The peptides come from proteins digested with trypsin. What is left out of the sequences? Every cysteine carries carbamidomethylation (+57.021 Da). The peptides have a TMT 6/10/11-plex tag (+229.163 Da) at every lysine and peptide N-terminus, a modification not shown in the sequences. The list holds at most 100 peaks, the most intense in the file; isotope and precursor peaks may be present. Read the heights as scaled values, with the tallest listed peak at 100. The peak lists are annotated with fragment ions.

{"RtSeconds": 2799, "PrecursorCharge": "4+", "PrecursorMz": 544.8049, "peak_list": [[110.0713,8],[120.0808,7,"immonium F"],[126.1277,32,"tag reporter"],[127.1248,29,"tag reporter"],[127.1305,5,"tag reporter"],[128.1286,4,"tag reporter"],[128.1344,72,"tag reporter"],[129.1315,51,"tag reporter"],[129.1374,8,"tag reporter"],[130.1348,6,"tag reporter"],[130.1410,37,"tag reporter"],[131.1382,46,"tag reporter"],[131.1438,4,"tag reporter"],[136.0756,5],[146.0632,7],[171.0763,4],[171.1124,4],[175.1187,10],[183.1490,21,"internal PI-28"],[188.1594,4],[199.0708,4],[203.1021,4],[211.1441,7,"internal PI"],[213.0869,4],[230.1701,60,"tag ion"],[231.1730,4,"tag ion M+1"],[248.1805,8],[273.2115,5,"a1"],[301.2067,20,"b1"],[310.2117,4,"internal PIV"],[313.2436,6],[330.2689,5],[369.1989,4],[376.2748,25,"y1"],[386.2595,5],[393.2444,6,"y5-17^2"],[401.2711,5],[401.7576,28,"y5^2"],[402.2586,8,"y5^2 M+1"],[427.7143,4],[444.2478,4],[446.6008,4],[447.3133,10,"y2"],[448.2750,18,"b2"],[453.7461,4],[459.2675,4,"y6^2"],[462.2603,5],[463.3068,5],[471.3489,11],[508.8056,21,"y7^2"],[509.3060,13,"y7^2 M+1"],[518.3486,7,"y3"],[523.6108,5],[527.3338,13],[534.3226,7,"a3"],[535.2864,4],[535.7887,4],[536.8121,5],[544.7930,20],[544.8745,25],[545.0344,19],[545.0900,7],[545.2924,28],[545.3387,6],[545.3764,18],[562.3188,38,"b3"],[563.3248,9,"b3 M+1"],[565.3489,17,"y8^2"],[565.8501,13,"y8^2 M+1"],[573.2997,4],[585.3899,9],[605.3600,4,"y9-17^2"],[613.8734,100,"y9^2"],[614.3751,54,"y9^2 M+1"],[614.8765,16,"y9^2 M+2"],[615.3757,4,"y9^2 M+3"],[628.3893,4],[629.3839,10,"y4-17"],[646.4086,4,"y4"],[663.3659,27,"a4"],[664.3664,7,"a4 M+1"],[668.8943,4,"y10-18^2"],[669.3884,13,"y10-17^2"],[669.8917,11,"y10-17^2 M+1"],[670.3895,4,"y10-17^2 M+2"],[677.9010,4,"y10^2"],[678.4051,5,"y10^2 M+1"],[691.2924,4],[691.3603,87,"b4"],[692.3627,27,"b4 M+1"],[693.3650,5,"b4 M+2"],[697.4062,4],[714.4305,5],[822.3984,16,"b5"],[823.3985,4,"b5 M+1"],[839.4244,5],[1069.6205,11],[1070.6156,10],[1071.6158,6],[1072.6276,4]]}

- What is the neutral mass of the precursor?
  2175.190 Da, calculated as (m/z − 1.00728) × 4.

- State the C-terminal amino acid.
  That is lysine (K).

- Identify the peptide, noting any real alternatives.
  AFNEMQPIVDRQAAK [confident]

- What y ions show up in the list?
  y1, y2, y3, y4, y5, y6, y7, y8, y9 and y10.

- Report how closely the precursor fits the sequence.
  The calculated m/z comes out at 544.8042, for an error of +1.3 ppm.

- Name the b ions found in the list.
  b1, b2, b3, b4 and b5.

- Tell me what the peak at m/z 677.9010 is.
  m/z 677.9010, ion y10^2, the last 10 residues (QPIVDRQAAK), charge 2+.